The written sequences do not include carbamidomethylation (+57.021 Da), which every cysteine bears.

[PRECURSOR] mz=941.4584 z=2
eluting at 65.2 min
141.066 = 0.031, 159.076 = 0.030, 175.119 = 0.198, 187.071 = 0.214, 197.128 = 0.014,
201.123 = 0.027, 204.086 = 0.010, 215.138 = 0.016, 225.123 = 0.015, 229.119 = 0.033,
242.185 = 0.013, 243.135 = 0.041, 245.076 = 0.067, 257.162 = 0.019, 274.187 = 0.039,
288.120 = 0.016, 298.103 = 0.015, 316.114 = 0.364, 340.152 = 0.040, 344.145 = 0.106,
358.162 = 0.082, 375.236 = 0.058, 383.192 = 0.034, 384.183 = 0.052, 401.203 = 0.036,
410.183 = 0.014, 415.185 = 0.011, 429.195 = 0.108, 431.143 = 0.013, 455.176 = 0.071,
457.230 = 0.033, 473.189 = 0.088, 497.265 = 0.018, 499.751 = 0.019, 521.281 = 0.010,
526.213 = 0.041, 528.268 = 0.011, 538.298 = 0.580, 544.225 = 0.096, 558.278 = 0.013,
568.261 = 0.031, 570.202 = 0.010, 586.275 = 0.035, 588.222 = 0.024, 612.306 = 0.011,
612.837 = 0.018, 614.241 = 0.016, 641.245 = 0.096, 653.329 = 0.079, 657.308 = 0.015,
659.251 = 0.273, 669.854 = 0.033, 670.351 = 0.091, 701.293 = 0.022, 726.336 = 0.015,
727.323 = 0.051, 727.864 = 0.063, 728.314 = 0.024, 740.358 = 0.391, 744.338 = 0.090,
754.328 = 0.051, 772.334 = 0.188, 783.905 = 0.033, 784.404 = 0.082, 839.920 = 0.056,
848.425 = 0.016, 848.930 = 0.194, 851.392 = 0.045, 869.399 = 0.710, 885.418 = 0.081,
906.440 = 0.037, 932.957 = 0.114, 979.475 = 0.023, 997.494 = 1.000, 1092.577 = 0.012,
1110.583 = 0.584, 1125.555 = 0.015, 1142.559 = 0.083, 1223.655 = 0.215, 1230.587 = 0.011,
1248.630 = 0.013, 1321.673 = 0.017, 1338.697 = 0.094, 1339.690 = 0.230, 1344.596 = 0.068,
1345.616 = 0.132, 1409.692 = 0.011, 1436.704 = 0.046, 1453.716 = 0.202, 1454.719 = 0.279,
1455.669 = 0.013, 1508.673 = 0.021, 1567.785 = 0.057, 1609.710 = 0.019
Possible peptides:
1. ADELDDLLKESDYTVR (secure)
Modified residues: none | Molecular formula: C80H128N20O32 | Calculated monoisotopic mass: 1880.9004 Da | Precursor error: +1.0 ppm | Share of listed intensity explained: 79% | Bond coverage: 14 of 15 | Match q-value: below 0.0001 | Source protein: Vacuolar protein sorting-associated protein 1 (SMACR_04485, A0A8S8ZX08) | Protein positions: 668-683 | Precursor neutral mass: 1880.902 Da
Fragment annotation:
- y1, 175.12
- y2, 274.19
- y3, 375.24
- y4, 538.30
- y5, 653.33
- y6, 740.36
- y7, 869.40
- y8, 997.49
- y9, 1110.58
- y10, 1223.66
- y11, 1338.70
- y11^2+, 669.85
- y12, 1453.72
- y13^2+, 783.91
- y14^2+, 848.43
- b2, 187.07
- b3, 316.11
- b4, 429.20
- b5, 544.23
- b6, 659.25
- b7, 772.33
- b8, 885.42
- b10, 1142.56
- y2-NH3, 257.16
- y7-H2O, 851.39
- y8-H2O, 979.48
- y9-H2O, 1092.58
- y11-NH3, 1321.67
- y14-NH3^2+, 839.92
- b3-H2O, 298.10
- b5-H2O, 526.21
- b6-H2O, 641.25
- b7-H2O, 754.33
- a2, 159.08
- a3, 288.12
- a4, 401.20
- a7, 744.34
- TV internal, 201.12
- EL-CO internal, 215.14
- EL-H2O internal, 225.12
- LD internal, 229.12
- LK internal, 242.19
- EL internal, 243.14
- DE internal, 245.08
- DEL-H2O internal, 340.15
- LDD internal, 344.15
- DEL internal, 358.16
- LDDL internal, 457.23
- DELD internal, 473.19
- y12 isotope, 1454.72

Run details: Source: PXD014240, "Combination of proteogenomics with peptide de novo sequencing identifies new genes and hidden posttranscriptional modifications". Organism: Sordaria macrospora. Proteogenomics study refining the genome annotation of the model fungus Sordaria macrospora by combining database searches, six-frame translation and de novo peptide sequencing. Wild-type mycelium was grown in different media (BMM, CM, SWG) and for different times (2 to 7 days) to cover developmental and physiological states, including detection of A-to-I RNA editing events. Recorded for this sample: strain: R19027 (wild type); genotype: wild type; genome: PRJNA391581; material: mycelium; time: 7 days; medium: BMM liquid medium; method: trypsin digestion, pH 8. The sample was digested using trypsin.